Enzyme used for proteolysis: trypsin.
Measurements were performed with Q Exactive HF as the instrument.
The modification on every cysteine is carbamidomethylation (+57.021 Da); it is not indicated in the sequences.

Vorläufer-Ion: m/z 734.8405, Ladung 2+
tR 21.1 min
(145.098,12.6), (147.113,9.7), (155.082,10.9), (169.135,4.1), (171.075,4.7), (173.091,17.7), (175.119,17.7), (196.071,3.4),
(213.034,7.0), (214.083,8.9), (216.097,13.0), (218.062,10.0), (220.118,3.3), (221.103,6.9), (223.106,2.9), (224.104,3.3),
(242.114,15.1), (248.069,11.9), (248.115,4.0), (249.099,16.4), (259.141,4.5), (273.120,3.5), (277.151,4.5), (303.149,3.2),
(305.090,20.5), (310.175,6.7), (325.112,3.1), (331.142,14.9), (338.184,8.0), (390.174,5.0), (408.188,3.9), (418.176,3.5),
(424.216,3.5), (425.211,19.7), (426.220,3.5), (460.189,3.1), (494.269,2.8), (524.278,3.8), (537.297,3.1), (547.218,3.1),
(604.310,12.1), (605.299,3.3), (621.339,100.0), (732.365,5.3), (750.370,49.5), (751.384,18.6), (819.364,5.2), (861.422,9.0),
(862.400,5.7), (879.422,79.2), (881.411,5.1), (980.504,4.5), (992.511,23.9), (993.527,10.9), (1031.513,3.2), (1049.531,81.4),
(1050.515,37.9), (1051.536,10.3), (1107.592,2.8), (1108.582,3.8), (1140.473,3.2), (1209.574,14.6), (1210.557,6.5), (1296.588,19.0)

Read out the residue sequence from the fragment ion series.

The precursor sits at m/z 734.8405 with charge 2+, so the neutral mass is 1467.666 Da.

Reading the y ions from the C-terminus, with water plus a proton (19.018) as the start:
y1 175.119: +156.101 = R
y2 338.184: +163.065 = Y
y3 425.211: +87.027 = S
y4 524.278: +99.067 = V
y5 621.339: +97.061 = P
y6 750.370: +129.031 = E
y7 879.422: +129.052 = E
y8 992.511: +113.089 = L/I
y9 1049.531: +57.020 = G
y10 1209.574: +160.043 = C(+57.02)
y11 1296.588: +87.014 = S
Beyond the last y ion, up to the whole peptide (MH+): 172.09 = a gap that may be A + T (this step gives no order)

Sequence with mass gaps: [172.09 Da]SCGLEEPVSYR. L stands for leucine or isoleucine, which have the same mass.

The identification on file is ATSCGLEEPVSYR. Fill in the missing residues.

AT accounts for the 172.09 gap (calc. 172.085).
Its calculated mass is 1467.666 Da, and the precursor gives 1467.666.

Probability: 99%
Assigned peaks:
mz,ion
175.12,y1
338.18,y2
425.21,y3
524.28,y4
621.34,y5
750.37,y6
879.42,y7
992.51,y8
1049.53,y9
1209.57,y10
1296.59,y11
173.09,b2
408.19,y3-NH3
604.31,y5-NH3
732.37,y6-H2O
861.42,y7-H2O
862.40,y7-NH3
1031.51,y9-H2O
155.08,b2-H2O
242.11,b3-H2O
145.10,a2
218.06,internal CG
248.07,internal SC
305.09,internal SCG
331.14,internal CGL
418.18,internal SCGL
460.19,internal CGLE